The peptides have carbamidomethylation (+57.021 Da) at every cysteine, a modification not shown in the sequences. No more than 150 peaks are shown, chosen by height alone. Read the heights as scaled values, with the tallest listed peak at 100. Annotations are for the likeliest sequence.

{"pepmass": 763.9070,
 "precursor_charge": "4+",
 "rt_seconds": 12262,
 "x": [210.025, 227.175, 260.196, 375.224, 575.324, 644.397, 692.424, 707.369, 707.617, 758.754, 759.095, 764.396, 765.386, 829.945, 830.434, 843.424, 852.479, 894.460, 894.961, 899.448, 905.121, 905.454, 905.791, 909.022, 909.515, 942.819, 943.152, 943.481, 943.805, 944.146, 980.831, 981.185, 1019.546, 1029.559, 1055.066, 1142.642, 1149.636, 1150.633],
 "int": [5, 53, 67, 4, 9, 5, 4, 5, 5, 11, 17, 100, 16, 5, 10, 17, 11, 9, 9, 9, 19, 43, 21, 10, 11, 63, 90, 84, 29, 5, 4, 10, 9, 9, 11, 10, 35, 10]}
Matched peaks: 260.196 is y2 +LK, 375.224 is y3 +D, 644.397 is y6 +GLV, 1029.559 is y9 +EQQ, 1142.642 is y10 +I, 829.945 is y14^2+, 894.460 is y15^2+ +E, 905.121 is y23^3+, 942.819 is y24^3+ +I, 707.369 is y24^4+, 227.175 is b2 +LL, 707.617 is y24^4+ M+1, 894.961 is y15^2+ M+1, 905.454 is y23^3+ M+1, 905.791 is y23^3+ M+2, 943.152 is y24^3+ M+1, 943.481 is y24^3+ M+2
Sequence: LLIGEHTKEMLECDLKIEQQGLVDLK
Match probability: 0.90
Lower-ranked matches: n/a
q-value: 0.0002

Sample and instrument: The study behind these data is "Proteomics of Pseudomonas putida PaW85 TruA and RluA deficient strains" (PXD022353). The origin of the sample is Pseudomonas putida KT2440. Experimental condition: strain: PaW85 (KT2440 isogenic); material: whole cells; genotype: wild type; medium: M9 glucose + casamino acids; time: mid-log phase. The digestion used trypsin. The instrument was LTQ Orbitrap XL.